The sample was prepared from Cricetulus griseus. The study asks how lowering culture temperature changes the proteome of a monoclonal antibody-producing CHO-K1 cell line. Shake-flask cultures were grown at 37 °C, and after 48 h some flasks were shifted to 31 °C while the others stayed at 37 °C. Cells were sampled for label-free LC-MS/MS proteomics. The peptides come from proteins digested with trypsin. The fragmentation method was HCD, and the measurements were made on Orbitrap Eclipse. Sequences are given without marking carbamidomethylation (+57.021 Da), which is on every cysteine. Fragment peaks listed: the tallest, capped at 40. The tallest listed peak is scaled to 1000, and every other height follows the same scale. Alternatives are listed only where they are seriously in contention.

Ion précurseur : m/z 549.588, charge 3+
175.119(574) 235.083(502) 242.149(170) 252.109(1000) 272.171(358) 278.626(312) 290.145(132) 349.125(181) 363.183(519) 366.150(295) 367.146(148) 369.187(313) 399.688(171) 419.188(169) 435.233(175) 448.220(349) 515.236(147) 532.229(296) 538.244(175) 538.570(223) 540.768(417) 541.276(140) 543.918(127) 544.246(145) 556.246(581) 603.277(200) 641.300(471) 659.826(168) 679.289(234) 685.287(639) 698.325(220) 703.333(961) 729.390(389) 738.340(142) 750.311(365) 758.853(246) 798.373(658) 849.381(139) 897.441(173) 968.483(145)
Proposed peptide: NHNPSEAVLEHEDR
Confidence: firm
Calculated monoisotopic mass: 1645.7445 Da
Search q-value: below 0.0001
Observed mass: 1645.742 Da
Residues the ladder does not order: N1-H2, P4-E6
Assignments: 175.119 (y_1) | 235.083 (b_2-NH3) | 252.109 (b_2) | 278.626 (y_4^2) | 290.145 (y_2) | 349.125 (b_3-NH3) | 366.150 (b_3) | 367.146 (b_7-NH3^2) | 399.688 (y_6^2) | 419.188 (y_3) | 532.229 (b_5-H2O) | 543.918 (p-NH3^3) | 556.246 (y_4) | 641.300 (y_11^2) | 685.287 (y_5) | 698.325 (y_12^2) | 750.311 (b_7) | 798.373 (y_6) | 849.381 (b_8) | 897.441 (y_7) | 968.483 (y_8)